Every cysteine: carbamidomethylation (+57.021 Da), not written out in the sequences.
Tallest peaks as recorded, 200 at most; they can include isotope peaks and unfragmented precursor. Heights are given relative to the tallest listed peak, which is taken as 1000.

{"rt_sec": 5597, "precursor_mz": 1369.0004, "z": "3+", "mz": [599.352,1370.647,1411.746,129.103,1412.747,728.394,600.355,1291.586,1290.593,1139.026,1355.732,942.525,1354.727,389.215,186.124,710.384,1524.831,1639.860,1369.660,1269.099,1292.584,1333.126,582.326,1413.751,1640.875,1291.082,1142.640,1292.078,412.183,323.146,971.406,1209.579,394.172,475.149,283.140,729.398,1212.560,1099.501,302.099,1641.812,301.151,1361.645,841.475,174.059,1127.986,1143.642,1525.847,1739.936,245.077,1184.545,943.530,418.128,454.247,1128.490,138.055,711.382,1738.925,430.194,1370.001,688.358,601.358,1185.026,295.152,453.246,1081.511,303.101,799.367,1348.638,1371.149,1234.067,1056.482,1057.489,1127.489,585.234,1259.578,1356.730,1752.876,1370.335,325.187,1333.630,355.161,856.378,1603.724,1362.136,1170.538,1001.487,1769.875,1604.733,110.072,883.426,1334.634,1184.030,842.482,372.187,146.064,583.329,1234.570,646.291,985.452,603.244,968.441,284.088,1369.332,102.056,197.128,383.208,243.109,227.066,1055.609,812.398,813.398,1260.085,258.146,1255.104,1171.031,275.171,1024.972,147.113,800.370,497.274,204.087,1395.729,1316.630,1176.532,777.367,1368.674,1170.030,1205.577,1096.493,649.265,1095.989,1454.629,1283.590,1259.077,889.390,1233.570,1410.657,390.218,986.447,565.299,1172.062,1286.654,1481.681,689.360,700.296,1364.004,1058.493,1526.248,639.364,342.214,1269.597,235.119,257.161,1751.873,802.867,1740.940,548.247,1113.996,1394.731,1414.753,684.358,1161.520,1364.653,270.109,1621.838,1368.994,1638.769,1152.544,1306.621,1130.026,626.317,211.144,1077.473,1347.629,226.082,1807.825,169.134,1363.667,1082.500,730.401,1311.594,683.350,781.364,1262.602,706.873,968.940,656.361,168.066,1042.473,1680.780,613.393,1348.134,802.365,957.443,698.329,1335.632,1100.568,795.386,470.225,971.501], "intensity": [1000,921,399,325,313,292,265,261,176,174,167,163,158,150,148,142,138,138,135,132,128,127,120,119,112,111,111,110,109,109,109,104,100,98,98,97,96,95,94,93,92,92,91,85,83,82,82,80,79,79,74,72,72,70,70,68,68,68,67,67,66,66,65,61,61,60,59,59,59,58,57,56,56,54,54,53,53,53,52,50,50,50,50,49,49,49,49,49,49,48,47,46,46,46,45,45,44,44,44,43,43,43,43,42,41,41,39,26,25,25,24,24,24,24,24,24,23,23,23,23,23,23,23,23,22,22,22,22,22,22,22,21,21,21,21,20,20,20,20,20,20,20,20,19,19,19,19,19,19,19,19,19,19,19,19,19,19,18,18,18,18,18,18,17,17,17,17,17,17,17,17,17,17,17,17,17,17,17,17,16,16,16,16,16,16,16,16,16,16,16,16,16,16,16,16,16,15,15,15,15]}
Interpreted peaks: 147.11 is y1; 275.17 is y2; 389.22 is y3; 599.35 is y5; 728.39 is y6; 841.48 is y7; 942.53 is y8; 1055.61 is y9; 1142.64 is y10; 1354.73 is y12; 1411.75 is y13; 1524.83 is y14; 1639.86 is y15; 1738.93 is y16; 1751.87 is y32++; 174.06 is b1; 418.13 is b3; 475.15 is b4; 603.24 is b5; 700.30 is b6; 799.37 is b7; 985.45 is b8; 1056.48 is b9; 1290.59 is b11; 1603.72 is b14; 802.37 is b14++; 1807.83 is b16; 968.44 is b17++; 1127.49 is b20++; 1184.03 is b21++; 1233.57 is b22++; 1347.63 is b24++; 129.10 is y1-H2O; 257.16 is y2-H2O; 258.15 is y2-NH3; 372.19 is y3-NH3; 582.33 is y5-NH3; 710.38 is y6-H2O; 1621.84 is y15-H2O; 585.23 is b5-H2O; 1680.78 is b31-NH3++; 146.06 is a1; 1262.60 is a11; 1368.99 is p+++; 169.13 is int(PV-CO); 186.12 is int(GK); 197.13 is int(PV); 211.14 is int(PL); 227.07 is int(ED-H2O); 235.12 is int(PH); 243.11 is int(NQ); 245.08 is int(ED); 270.11 is int(GPD); 284.09 is int(EDG-H2O); 301.15 is int(DGK); 302.10 is int(EDG); 325.19 is int(PLN); 383.21 is int(PVW); 430.19 is int(EDGK); 453.25 is int(PLNQ); 454.25 is int(PVWA); 548.25 is int(PHPTD); 688.36 is int(PVWAPH); 102.06 is immonium E; 110.07 is immonium H; 390.22 is y3 M+1; 583.33 is y5-NH3 M+1; 600.36 is y5 M+1; 601.36 is y5 M+2; 689.36 is int(PVWAPH) M+1; 711.38 is y6-H2O M+1; 729.40 is y6 M+1; 730.40 is y6 M+2; 800.37 is b7 M+1; 802.87 is b14++ M+1; 842.48 is y7 M+1; 943.53 is y8 M+1; 968.94 is b17++ M+1; 986.45 is b8 M+1; 1057.49 is b9 M+1; 1058.49 is b9 M+2; 1127.99 is b20++ M+1; 1128.49 is b20++ M+2; 1143.64 is y10 M+1; 1234.07 is b22++ M+1; 1234.57 is b22++ M+2; 1291.59 is b11 M+1; 1292.58 is b11 M+2; 1348.13 is b24++ M+1; 1355.73 is y12 M+1; 1356.73 is y12 M+2; 1369.33 is p+++ M+1; 1369.66 is p+++ M+2; 1370.00 is p+++ M+3; 1412.75 is y13 M+1; 1413.75 is y13 M+2; 1414.75 is y13 M+3; 1525.85 is y14 M+1; 1604.73 is b14 M+1; 1640.88 is y15 M+1; 1739.94 is y16 M+1; 1740.94 is y16 M+2
ID: (+42.01)-MEDGKPVWAPHPTDGFQM(+15.99)GNIVDIGPDSLTIEPLNQK, probability 99%
Modifications: acetylation on the N-terminus and oxidation on M18
Calculated mass: 4103.9609 Da
Matched intensity: 63%
Protein match: Unconventional myosin-VI (MYO6, Q9UM54)
Location: 1-37
Protein's organism: Homo sapiens
Neutral mass: 4103.979 Da
Residues the ladder does not order: E2-D3, P10-H11, P12-D14, G15-F16, M18-N20, P26-D27, P33-L34

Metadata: The sample was obtained from Homo sapiens. Digestion: trypsin. Fragmentation: HCD.